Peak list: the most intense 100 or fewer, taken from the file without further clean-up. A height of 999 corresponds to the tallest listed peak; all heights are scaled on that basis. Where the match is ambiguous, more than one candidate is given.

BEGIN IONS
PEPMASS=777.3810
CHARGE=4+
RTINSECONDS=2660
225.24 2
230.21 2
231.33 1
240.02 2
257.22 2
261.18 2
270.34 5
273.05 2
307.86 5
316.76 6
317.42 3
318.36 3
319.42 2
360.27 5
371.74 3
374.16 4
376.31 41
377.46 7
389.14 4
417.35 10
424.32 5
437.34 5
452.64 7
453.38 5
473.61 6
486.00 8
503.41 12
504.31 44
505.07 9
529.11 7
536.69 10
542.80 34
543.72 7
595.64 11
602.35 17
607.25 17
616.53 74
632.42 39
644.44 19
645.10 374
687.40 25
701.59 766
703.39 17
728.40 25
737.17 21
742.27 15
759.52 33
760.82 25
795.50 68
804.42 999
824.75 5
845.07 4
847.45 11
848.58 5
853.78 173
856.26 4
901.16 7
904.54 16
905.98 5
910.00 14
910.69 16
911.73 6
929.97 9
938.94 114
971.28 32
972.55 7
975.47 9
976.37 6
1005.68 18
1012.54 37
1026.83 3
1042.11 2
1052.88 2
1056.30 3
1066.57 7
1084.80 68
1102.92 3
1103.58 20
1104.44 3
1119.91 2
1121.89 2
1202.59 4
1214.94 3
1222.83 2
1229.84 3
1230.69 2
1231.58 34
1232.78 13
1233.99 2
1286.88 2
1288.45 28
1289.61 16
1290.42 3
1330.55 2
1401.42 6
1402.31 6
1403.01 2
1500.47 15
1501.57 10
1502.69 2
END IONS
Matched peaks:
376.31: y1 +K(tmt)
504.31: y2 +Q
632.42: y3 +Q
804.42: y12²⁺
853.78: y13²⁺ +V
938.94: y15²⁺ +GL
1012.54: y16²⁺ +F
971.28: b6
542.80: b7²⁺ +L
1231.58: b8 +F
616.53: b8²⁺
1288.45: b9 +G
645.10: b9²⁺
701.59: b10²⁺ or b11-H3PO4²⁺
377.46: y1 iso1
1232.78: b8 iso1
1289.61: b9 iso1
Call: (tmt)-SES(ph)NEDLFGLVPFDEITGSQQQK(tmt)
ID confidence: weak
Other candidates: (tmt)-S(ph)ESNEDLFGLVPFDEITGSQQQK(tmt) (weak)
Neutral mass: 3105.495 Da

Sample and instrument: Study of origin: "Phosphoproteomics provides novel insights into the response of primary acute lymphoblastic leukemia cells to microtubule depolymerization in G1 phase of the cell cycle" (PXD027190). The sample was prepared from Homo sapiens. Recorded for this sample: strain: ALL-5 primary acute lymphoblastic leukemia cells; material: cells (G1 phase, elutriated); health: acute lymphoblastic leukemia; medium: Iscove's Modified Dulbecco's Medium with supplements; extract: phosphopeptide enriched (TiO2 and Fe-NTA). The proteins were cleaved with trypsin. The experiment used Orbitrap Fusion Lumos as its mass spectrometer. Fragments were measured at unit resolution, so match them within 0.5 m/z.